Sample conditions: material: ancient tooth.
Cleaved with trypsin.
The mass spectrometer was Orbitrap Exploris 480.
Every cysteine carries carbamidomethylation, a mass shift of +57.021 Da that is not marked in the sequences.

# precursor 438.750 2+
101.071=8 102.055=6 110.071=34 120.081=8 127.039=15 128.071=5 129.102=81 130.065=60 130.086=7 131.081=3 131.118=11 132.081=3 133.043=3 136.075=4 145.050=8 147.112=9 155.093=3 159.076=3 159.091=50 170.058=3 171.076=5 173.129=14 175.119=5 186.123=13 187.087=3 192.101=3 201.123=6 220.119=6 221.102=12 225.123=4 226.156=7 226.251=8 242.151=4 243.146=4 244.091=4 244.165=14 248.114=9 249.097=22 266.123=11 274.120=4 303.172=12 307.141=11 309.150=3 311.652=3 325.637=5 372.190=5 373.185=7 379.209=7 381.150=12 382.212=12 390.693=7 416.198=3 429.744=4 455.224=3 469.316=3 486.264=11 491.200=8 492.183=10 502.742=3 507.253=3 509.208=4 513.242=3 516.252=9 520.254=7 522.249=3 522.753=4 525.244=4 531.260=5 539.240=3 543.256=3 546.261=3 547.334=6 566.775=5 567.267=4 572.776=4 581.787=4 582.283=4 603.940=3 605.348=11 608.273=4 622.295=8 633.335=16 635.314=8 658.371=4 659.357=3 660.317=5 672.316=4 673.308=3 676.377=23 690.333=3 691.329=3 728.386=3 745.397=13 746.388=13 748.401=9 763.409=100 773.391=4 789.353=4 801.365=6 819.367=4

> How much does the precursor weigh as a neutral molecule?
875.485 Da, where the mass equals 2 times (m/z − 1.00728).

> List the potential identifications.
LSQ[Deamidated]RFPK (99%)

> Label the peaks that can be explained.
147.112 (y_1) | 244.165 (y_2) | 547.334 (y_4) | 676.377 (y_5) | 763.409 (y_6) | 382.212 (y_6^2) | 201.123 (b_2) | 486.264 (b_4) | 633.335 (b_5) | 129.102 (y_1-H2O) | 130.086 (y_1-NH3) | 226.156 (y_2-H2O) | 745.397 (y_6-H2O) | 746.388 (y_6-NH3) | 173.129 (a_2) | 429.744 (precursor-H2O^2) | 373.185 (int(SQ[Deamidated]R)) | 520.254 (int(SQ[Deamidated]RF)) | 120.081 (F immonium)

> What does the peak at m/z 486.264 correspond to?
m/z 486.264 is labelled b_4, which refers to the first 4 residues (LSQR), charge 1+.

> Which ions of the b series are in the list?
b2, b4 and b5.

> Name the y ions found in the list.
y1, y2, y4, y5 and y6.

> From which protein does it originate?
Albumin (ALB, P02768), residues 243 to 249.